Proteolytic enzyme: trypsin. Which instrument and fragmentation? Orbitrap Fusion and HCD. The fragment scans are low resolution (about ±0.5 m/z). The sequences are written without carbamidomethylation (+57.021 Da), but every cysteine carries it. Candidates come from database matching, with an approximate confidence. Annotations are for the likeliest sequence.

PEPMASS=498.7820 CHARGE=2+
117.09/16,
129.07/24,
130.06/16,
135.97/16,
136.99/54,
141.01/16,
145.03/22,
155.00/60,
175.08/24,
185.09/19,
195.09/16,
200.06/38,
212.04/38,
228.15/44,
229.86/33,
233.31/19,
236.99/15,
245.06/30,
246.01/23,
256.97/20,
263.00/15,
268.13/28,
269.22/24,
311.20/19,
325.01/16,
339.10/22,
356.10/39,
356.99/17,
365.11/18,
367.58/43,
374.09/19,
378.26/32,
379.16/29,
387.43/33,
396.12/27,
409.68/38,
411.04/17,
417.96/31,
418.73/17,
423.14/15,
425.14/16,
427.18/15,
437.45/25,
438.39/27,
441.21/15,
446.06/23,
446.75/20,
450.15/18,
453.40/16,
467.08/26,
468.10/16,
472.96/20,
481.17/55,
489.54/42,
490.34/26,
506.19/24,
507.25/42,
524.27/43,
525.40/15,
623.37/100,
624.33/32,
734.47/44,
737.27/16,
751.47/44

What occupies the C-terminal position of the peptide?
K, lysine.

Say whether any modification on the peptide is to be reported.
Yes, this peptide has a heavy SILAC label on K9.

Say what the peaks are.
155.00: y1+, 268.13: y2+, 396.12: y3+, 524.27: y4+, 623.37: y5+, 751.47: y6+, 145.03: b2+, 246.01: b3+, 374.09: b4+, 136.99: y1-H2O+, 378.26: y3-H2O+, 356.10: b4-H2O+, 117.09: a2+, 489.54: prec-H2O++, 525.40: y4+ iso1, 624.33: y5+ iso1

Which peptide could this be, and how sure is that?
1) SGTQVQQIK[Label:13C(6)15N(2)] | high

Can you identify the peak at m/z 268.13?
The identity of the m/z 268.13 peak is y2+: the last 2 residues (IK), charge 1+.

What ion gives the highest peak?
The identity of the m/z 623.37 peak is y5+: the last 5 residues (VQQIK), charge 1+.